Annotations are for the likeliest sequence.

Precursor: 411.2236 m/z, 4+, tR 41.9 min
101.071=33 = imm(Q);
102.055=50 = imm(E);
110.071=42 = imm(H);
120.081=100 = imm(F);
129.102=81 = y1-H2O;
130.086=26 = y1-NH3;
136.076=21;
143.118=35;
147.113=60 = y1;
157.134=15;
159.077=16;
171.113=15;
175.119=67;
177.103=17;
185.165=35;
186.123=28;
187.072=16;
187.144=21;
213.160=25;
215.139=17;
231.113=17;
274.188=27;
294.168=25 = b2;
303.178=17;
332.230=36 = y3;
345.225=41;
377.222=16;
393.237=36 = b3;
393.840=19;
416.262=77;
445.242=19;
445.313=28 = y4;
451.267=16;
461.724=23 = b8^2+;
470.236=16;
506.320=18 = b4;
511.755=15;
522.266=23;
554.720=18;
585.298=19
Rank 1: RHVIGEDDQFIGKK
Confidence: probable, 95%
Bond coverage: 7 of 13
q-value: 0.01
Precursor neutral mass: 1640.865 Da
Stretches of unproven order: R1-H2, G5-D8, Q9-F10, G12-K13

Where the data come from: Sample conditions: organism: Phelipanche ramosa; material: seeds. Proteins were subjected to digestion with trypsin. Tandem mass spectra were obtained on Orbitrap Exploris 240 by means of HCD fragmentation.